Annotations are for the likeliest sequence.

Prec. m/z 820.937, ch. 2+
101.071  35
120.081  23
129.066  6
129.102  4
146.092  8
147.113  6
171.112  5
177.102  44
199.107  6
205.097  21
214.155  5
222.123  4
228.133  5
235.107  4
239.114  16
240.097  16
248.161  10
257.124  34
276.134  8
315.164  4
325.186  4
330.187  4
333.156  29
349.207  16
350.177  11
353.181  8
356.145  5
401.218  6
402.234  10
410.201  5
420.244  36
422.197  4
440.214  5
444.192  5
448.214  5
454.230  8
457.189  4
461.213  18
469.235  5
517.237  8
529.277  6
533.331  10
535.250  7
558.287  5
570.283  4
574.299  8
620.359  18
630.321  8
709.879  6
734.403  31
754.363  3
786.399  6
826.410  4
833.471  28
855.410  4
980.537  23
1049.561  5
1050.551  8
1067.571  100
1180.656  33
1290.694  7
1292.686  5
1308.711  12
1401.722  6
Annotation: y1 +K at 147.113 | y2 +T at 248.161 | y3 +T at 349.207 | y4 +A at 420.244 | y5 +I at 533.331 | y6 +S at 620.359 | y7 +N at 734.403 | y8 +V at 833.471 | y9 +F at 980.537 | y10 +S at 1067.571 | y11 +I at 1180.656 | y12 +Q at 1308.711 | b2 +GF at 205.097 | b3 +Q at 333.156 | b4 +Q at 461.213 | b5 +I at 574.299 | y1-H2O at 129.102 | y4-H2O at 402.234 | y10-H2O at 1049.561 | y10-NH3 at 1050.551 | y12-H2O at 1290.694 | y13-H2O^2+ at 709.879 | b4-NH3 at 444.192 | a2 at 177.102 | int. SF at 235.107 | int. QQ at 257.124 | int. FQ at 276.134 | int. NSI at 315.164 | imm(Q) at 101.071 | imm(F) at 120.081
Suggested sequence: GFQQISFVNSIATTK 0.99
PTMs: none
Bonds covered: 13 of 14
Neutral mass: 1639.859 Da
Order taken from the database: G1-F2

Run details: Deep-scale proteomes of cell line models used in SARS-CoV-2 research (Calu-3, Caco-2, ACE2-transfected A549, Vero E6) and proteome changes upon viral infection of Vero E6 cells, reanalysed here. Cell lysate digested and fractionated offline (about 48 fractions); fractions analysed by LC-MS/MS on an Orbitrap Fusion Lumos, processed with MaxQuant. The proteins underwent trypsin digestion. Tandem mass spectra were obtained on Orbitrap Fusion Lumos.